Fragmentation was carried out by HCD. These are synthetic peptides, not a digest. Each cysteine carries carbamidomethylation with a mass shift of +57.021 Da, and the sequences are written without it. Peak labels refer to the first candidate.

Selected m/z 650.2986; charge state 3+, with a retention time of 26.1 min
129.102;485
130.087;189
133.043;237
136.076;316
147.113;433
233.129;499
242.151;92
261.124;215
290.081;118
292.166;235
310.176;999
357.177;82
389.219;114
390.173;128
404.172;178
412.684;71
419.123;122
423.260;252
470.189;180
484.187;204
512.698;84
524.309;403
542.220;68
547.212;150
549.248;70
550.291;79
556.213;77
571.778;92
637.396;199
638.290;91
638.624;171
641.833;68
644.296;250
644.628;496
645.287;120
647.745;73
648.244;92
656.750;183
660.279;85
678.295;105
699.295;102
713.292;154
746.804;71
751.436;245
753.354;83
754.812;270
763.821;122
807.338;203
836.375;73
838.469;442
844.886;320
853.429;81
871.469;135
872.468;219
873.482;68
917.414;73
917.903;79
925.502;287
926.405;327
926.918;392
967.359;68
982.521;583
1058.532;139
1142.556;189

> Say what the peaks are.
- 129.10: y1-H2O
- 130.09: y1-NH3
- 133.04: immonium C(cam)
- 136.08: immonium Y
- 147.11: y1
- 233.13: a2
- 261.12: b2
- 290.08: CE internal
- 292.17: y2-H2O
- 310.18: y2
- 389.22: b3
- 404.17: b6++
- 419.12: CEE internal
- 423.26: y3
- 484.19: b7++
- 512.70: b8++
- 524.31: y4
- 547.21: b9-H2O++
- 549.25: b4
- 556.21: b9++
- 571.78: y10++
- 637.40: y5
- 644.30: prec-H2O+++
- 644.63: prec-NH3+++
- 647.75: b11-H2O++
- 648.24: b11-NH3++
- 656.75: b11++
- 660.28: b5-H2O
- 678.30: b5
- 713.29: b12++
- 751.44: y6
- 754.81: b13-H2O++
- 763.82: b13++
- 807.34: b6
- 836.38: y14-NH3++
- 838.47: y7
- 844.89: y14++
- 917.41: y15-H2O++
- 917.90: y15-NH3++
- 925.50: y8
- 967.36: b7
- 982.52: y9
- 1142.56: y10

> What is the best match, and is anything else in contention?
PYKCEECGSSNLTIYK
Confidence: 0.99

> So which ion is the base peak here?
That's y2 at m/z 310.176, in other words the last 2 residues (YK), charge 1+.

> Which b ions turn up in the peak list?
b2, b3, b4, b5, b6, b7, b8, b9, b11, b12 and b13.

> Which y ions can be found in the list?
y1, y2, y3, y4, y5, y6, y7, y8, y9, y10 and y14.

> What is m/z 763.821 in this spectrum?
Assignment for m/z 763.821: b13++, i.e. the first 13 residues (PYKCEECGSSNLT), charge 2+.